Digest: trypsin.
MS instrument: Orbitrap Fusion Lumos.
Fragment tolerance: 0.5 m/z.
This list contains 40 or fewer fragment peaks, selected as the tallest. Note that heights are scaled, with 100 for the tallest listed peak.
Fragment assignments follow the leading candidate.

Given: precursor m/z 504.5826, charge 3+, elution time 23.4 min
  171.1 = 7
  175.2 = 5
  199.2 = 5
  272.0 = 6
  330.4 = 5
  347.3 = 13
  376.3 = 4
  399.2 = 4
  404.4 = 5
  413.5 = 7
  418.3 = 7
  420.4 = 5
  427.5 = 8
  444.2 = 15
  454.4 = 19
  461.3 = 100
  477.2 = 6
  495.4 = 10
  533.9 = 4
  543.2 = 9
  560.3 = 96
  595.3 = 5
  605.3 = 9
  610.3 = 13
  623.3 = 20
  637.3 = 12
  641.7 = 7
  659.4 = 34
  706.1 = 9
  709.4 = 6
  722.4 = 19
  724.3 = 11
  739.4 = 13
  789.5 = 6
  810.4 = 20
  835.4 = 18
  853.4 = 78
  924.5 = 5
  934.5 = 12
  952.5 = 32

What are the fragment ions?
y1 at 175.2, y3 at 347.3, y4 at 461.3, y5 at 560.3, y6 at 659.4, y6²⁺ at 330.4, y12²⁺ at 706.1, b5 at 637.3, b6 at 724.3, b7 at 853.4, b7²⁺ at 427.5, b8 at 952.5, y4-NH3 at 444.2, y5-NH3 at 543.2, b7-H2O at 835.4, b7-H2O²⁺ at 418.3, b8-H2O at 934.5

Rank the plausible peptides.
  TEKYDSEVVNTAR (confidence 0.99)

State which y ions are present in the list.
y1, y3, y4, y5, y6 and y12.

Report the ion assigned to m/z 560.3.
The peak at m/z 560.3 comes from y5, that is, the last 5 residues (VNTAR), charge 1+.

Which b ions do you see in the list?
b5, b6, b7 and b8.

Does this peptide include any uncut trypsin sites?
Total missed: 1 (after K3).